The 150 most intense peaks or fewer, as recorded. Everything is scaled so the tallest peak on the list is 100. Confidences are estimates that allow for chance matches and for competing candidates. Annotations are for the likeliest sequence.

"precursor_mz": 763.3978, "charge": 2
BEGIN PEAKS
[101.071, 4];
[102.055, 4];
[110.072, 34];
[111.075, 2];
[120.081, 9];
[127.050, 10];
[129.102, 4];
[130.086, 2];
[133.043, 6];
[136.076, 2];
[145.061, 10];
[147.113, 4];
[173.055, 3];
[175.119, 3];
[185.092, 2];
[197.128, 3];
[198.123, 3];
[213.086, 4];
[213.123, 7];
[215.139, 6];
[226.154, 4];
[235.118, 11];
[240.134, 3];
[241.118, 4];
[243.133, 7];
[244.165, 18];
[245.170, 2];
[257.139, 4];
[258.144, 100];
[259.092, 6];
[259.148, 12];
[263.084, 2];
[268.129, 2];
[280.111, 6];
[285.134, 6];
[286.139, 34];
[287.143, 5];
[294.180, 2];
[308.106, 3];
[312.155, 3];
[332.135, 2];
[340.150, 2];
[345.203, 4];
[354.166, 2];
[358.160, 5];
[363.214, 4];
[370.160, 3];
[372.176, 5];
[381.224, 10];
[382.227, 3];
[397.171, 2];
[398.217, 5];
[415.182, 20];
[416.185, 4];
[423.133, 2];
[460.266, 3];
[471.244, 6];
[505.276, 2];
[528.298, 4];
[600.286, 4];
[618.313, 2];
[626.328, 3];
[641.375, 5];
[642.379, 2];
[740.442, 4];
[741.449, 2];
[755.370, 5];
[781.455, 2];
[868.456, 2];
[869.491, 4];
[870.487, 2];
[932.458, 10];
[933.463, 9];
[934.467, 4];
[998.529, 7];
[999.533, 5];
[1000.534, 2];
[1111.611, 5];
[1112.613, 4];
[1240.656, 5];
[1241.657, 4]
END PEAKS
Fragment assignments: y1 +K = 147.113, y2 +P = 244.165, y3 +H = 381.224, y5 +LF = 641.375, y6 +V = 740.442, y7 +E = 869.491, y8 +E = 998.529, y9 +I = 1111.611, y10 +E = 1240.656, b1 +(cam)-D = 173.055, b2 +L = 286.139, b3 +E = 415.182, y1-H2O = 129.102, y1-NH3 = 130.086, y2-H2O = 226.154, y3-H2O = 363.214, b2-H2O = 268.129, b3-H2O = 397.171, a1 = 145.061, a2 = 258.144, internal LE-CO = 215.139, internal HP = 235.118, internal LE = 243.133, internal FH-CO = 257.139, internal EE = 259.092, internal FH = 285.134, internal EEV-H2O = 340.150, internal EIE-H2O = 354.166, internal EEV = 358.160, internal EIE = 372.176, internal LFH = 398.217, internal IEEV = 471.244, E immonium = 102.055, H immonium = 110.072, F immonium = 120.081, H immonium 13C = 111.075, y2 13C = 245.170, a2 13C = 259.148, b2 13C = 287.143, y3 13C = 382.227, b3 13C = 416.185, y5 13C = 642.379, y6 13C = 741.449, y7 13C = 870.487, y8 13C = 999.533, y8 13C2 = 1000.534, y9 13C = 1112.613, y10 13C = 1241.657
Peptide candidates:
1. (cam)-DLEIEEVLFHPK (confidence 80%)
2. D(cam)LEIEEVLFHPK (confidence 10%)
Positional isomers that this scan does not fully resolve.
Measured neutral mass: 1524.781 Da

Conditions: Sample organism: Mus musculus. Experimental condition: strain: CD1; material: plasma; extract: heparin-bound fraction; health: normal pancreas. Digested with trypsin. The peptides were measured on Q Exactive.